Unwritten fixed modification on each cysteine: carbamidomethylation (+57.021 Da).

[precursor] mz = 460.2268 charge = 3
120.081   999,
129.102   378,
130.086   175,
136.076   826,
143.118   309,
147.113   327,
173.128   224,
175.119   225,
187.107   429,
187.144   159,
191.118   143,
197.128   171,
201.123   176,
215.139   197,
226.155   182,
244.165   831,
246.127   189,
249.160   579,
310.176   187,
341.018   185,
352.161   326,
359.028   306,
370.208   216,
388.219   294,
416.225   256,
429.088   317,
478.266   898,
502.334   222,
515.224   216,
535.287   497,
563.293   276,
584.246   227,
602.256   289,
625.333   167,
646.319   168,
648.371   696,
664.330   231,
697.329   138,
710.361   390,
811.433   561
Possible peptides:
  DVHYSIEFGSPK | secure
Mods: none
Theoretical neutral mass: 1377.6565 Da
Bonds covered: 8 of 11
Measured neutral mass: 1377.659 Da
Order not fixed by the main ion series: D1-H3, G9-S10
Annotated peaks: 120.081 -> imm. F; 244.165 -> y2+; 136.076 -> imm. Y; 535.287 -> y5+; 187.107 -> a2+; 129.102 -> y1-H2O+; 147.113 -> y1+; 352.161 -> b3+; 388.219 -> y4+; 602.256 -> b5+; 664.330 -> y6+; 584.246 -> b5-H2O+; 173.128 -> SI-CO internal; 370.208 -> y4-H2O+; 515.224 -> b4+; 226.155 -> y2-H2O+; 201.123 -> SI internal; 130.086 -> y1-NH3+; 646.319 -> y6-H2O+; 697.329 -> b6-H2O+

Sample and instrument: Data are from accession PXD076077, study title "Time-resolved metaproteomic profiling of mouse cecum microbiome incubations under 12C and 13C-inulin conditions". The proteins had been digested by trypsin. Fragmentation by HCD; spectra measured on Orbitrap Fusion.